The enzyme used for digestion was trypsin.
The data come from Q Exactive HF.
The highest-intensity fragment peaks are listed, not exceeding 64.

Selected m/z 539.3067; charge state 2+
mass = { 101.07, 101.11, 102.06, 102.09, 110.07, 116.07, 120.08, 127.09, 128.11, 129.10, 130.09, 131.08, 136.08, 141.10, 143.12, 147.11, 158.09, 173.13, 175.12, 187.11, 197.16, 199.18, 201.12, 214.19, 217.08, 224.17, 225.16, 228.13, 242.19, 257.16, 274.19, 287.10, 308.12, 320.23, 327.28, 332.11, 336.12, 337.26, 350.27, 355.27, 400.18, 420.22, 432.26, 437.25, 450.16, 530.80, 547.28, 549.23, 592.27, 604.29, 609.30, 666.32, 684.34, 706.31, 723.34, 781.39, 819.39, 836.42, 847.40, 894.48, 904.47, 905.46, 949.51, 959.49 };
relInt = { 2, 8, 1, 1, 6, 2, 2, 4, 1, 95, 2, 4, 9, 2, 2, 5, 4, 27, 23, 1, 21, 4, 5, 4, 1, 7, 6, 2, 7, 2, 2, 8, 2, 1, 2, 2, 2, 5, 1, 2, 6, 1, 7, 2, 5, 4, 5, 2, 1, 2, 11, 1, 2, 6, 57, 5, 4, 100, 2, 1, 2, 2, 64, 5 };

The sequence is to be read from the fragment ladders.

Precursor at m/z 539.3067 and 2+, hence neutral mass 1076.599 Da.

In the y series, reading runs from the C-terminus and begins at water plus a proton (19.018):
y1 175.12: +156.10 = R
y2 274.19: +99.07 = V
y3 437.25: +163.06 = Y
y4 609.30: +172.05 = D(+57.02)
y5 723.34: +114.04 = N
y6 836.42: +113.08 = L/I
y7 949.51: +113.09 = L/I
Delta mass, final y ion to intact peptide (MH+): 128.10 = K

b series, N-terminal residue first, counted from a proton (1.007):
b2 242.19: +241.18 = a mass that would fit K + L/I
b3 355.27: +113.08 = L/I

With a calculated mass of 1076.598 Da, KLIND(cam)YVR is the matched peptide. These steps cannot tell L from I.

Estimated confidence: strong
Peak annotations: a1 at 101.11; immonium Y at 136.08; y1-NH3 at 158.09; y1 at 175.12; a2 at 214.19; b2-H2O at 224.17; b2-NH3 at 225.16; internal IN at 228.13; b2 at 242.19; y2-NH3 at 257.16; y2 at 274.19; internal ND(cam) at 287.10; internal D(cam)Y-CO at 308.12; a3 at 327.28; internal D(cam)Y at 336.12; b3-H2O at 337.26; b3 at 355.27; internal IND(cam) at 400.18; y3-NH3 at 420.22; y3 at 437.25; internal ND(cam)Y at 450.16; p-NH3++ at 530.80; internal ND(cam)YV at 549.23; y4-NH3 at 592.27; y4 at 609.30; y5-NH3 at 706.31; y5 at 723.34; y6-NH3 at 819.39; y6 at 836.42; y7 at 949.51